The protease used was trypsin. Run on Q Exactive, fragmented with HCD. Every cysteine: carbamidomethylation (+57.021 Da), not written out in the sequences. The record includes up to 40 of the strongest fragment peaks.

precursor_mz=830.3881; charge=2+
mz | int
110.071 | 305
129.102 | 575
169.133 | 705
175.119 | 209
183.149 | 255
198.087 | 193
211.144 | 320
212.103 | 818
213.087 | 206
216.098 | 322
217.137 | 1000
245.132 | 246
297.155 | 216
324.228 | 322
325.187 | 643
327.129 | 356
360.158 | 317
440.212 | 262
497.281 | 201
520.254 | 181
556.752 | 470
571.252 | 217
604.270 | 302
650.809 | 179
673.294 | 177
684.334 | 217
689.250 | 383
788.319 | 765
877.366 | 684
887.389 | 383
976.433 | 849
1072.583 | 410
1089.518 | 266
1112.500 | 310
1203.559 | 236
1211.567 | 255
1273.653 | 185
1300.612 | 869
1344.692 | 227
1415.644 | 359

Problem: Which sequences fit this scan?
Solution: IMDPNIVGSEHYDVA 99%

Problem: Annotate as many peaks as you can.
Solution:
604.27  y5+
877.37  y8+
976.43  y9+
1089.52  y10+
1203.56  y11+
1300.61  y12+
650.81  y12++
1415.64  y13+
245.13  b2+
360.16  b3+
571.25  b5+
684.33  b6+
217.14  a2+
325.19  internal PNI
327.13  internal DPN
440.21  internal DPNI
110.07  immonium H

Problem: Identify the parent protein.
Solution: ATP synthase F(1) complex subunit beta, mitochondrial (ATP5F1B, P06576), residues 407 to 421.

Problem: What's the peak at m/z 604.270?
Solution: At m/z 604.270 the ion is y5+, which denotes the last 5 residues (HYDVA), charge 1+.

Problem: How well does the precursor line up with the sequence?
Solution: The calculated value is m/z 830.3878, and the resulting error is +0.4 ppm.